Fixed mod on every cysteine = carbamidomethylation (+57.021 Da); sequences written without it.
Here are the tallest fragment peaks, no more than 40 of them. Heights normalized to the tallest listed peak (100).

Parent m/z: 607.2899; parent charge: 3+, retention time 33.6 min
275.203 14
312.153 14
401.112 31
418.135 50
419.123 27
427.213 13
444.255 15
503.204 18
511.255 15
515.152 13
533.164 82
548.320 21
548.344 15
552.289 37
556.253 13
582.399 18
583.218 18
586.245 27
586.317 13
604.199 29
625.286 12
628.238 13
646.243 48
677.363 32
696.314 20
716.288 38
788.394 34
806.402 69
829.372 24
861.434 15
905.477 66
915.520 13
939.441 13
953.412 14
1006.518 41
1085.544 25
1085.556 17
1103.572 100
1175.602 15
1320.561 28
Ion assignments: 275.20 (y2 +KK); 548.32 (y4 +CI); 677.36 (y5 +E); 806.40 (y6 +E); 905.48 (y7 +V); 1006.52 (y8 +T); 1103.57 (y9 +P); 552.29 (y9^2); 646.24 (b5); 788.39 (y6-H2O); 1085.56 (y9-H2O); 628.24 (b5-H2O); 401.11 (int. EEC-H2O); 418.14 (int. ECQ); 419.12 (int. EEC); 427.21 (int. PTVE); 533.16 (int. ECQD); 716.29 (int. PTVEEC)
Sequence: IECQDAPTVEECIKK
Est. probability: 99%
Elemental formula: C75H126N20O28S2
Intensity explained: 65%
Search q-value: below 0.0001
Measured neutral mass: 1818.848 Da
Residues the ladder does not order: I1-D5, C12-I13

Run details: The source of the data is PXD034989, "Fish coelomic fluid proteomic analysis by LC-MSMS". Protease used: trypsin. Measured on timsTOF Pro.